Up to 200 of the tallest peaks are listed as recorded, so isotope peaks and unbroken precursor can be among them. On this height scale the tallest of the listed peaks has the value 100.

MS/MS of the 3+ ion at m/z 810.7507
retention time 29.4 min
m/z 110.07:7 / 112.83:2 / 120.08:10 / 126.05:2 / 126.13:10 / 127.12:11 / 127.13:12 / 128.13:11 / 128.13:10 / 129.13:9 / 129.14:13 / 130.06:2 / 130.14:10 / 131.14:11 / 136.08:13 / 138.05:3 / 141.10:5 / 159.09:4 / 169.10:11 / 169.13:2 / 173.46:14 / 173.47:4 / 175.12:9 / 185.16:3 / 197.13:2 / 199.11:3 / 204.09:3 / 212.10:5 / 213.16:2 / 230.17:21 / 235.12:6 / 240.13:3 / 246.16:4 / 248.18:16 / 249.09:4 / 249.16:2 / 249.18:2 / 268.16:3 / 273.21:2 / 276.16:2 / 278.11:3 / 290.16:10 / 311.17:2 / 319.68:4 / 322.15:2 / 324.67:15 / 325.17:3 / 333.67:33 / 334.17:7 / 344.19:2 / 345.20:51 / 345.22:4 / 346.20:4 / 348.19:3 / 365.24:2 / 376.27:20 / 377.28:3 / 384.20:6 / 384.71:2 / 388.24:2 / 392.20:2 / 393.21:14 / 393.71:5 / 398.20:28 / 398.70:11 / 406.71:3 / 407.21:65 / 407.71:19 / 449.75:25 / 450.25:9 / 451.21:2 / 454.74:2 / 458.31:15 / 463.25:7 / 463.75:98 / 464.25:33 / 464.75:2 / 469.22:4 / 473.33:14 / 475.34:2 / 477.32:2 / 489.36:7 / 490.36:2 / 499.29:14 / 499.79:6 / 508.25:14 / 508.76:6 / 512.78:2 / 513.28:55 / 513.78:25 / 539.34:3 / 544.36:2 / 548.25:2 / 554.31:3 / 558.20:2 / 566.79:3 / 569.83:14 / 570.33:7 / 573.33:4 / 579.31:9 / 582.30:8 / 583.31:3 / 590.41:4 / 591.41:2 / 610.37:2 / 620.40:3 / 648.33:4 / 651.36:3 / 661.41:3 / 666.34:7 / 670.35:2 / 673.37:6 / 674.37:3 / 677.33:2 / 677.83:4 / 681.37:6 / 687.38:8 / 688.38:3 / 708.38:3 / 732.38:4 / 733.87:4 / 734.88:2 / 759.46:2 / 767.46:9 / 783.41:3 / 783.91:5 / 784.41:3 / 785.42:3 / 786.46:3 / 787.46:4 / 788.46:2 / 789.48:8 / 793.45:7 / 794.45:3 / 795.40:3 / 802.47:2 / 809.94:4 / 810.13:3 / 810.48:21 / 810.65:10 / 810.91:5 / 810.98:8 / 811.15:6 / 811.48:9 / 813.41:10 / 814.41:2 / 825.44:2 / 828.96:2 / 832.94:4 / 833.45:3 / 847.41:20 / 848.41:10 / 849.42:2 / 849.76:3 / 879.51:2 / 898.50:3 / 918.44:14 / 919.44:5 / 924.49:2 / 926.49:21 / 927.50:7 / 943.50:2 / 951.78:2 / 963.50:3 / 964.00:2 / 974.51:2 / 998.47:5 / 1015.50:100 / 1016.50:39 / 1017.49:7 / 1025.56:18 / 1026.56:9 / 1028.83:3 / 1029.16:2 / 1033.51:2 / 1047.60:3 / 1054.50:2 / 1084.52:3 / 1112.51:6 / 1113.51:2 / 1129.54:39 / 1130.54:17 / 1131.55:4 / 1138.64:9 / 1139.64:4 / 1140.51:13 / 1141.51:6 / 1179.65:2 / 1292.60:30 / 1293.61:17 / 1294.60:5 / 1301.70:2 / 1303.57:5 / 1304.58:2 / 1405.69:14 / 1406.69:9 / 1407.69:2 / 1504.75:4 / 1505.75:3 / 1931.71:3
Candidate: [+229.1629]-DPHSFLVLYNPAC[+57.0215]NDLVAR
Confidence: 0.99
Monoisotopic mass: 2429.2365 Da
Matched intensity: 72%
Cleavages seen: 17 of 18
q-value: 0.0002
Source protein: 2,5-diamino-6-ribosylamino-4(3H)-pyrimidinone 5'-phosphate reductase (CTHT_0033310, G0S5K8)
Location: 536-554
Organism: Chaetomium thermophilum
Peak labels: 110.07 [imm. H], 120.08 [imm. F], 126.13 [tag reporter], 127.12 [tag reporter], 127.13 [tag reporter], 128.13 [tag reporter], 128.13 [tag reporter], 129.13 [tag reporter], 129.14 [tag reporter], 130.14 [tag reporter], 131.14 [tag reporter], 136.08 [imm. Y], 141.10 [internal PA-CO], 169.10 [internal PA], 175.12 [y1], 185.16 [internal LV-CO], 212.10 [internal NP], 213.16 [internal LV], 230.17 [tag ion], 235.12 [internal PH], 246.16 [y2], 278.11 [internal YN], 290.16 [b3++], 322.15 [internal PHS], 324.67 [b4-H2O++], 325.17 [b4-H2O++ isotope], 333.67 [b4++], 334.17 [b4++ isotope], 344.19 [y6++], 345.20 [b1], 345.22 [y3], 346.20 [b1 isotope], 348.19 [internal SFL], 398.20 [b5-H2O++], 398.70 [b5-H2O++ isotope], 407.21 [b5++], 407.71 [b5++ isotope], 454.74 [b6-H2O++], 458.31 [y4], 463.75 [b6++], 464.25 [b6++ isotope], 464.75 [b6++ 2nd isotope], 469.22 [internal PHSF], 508.25 [y9++], 508.76 [y9++ isotope], 513.28 [b7++], 513.78 [b7++ isotope], 558.20 [internal PAC[+57.0215]ND], 569.83 [b8++], 570.33 [b8++ isotope], 573.33 [y5], 579.31 [b3], 582.30 [internal PHSFL], 583.31 [internal PHSFL isotope], 648.33 [b4-H2O], 651.36 [b9++], 666.34 [b4], 670.35 [y6-NH3], 681.37 [internal PHSFLV], 687.38 [y6], 688.38 [y6 isotope], 708.38 [b10++], 783.91 [b12-NH3++], 784.41 [b12-NH3++ isotope], 785.42 [a5], 795.40 [b5-H2O], 813.41 [b5], 814.41 [b5 isotope], 847.41 [y7], 848.41 [y7 isotope], 849.42 [y7 2nd isotope], 898.50 [a6], 918.44 [y8], 919.44 [y8 isotope], 926.49 [b6], 927.50 [b6 isotope], 998.47 [y9-NH3], 1015.50 [y9], 1016.50 [y9 isotope], 1025.56 [b7], 1026.56 [b7 isotope], 1112.51 [y10-NH3], 1113.51 [y10-NH3 isotope], 1129.54 [y10], 1130.54 [y10 isotope], 1131.55 [y10 2nd isotope], 1138.64 [b8], 1139.64 [b8 isotope], 1292.60 [y11], 1293.61 [y11 isotope], 1301.70 [b9], 1405.69 [y12], 1406.69 [y12 isotope], 1407.69 [y12 2nd isotope], 1504.75 [y13], 1505.75 [y13 isotope]

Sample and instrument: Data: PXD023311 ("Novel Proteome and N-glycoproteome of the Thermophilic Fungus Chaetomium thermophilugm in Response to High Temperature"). In terms of species, the sample is from Thermochaetoides thermophila. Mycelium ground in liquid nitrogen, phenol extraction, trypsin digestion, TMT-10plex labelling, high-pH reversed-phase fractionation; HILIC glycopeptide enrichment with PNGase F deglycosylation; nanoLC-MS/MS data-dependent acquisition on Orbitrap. Recorded for this sample: strain: CGMCC 3.17990; material: mycelium; medium: CCM medium; time: 3 days growth; temperature: 30, 50 and 55 °C mixed in one TMT set; fraction: 14. Peptides were generated by digestion with trypsin. The fragmentation method was HCD, and the measurements were made on Q Exactive Plus.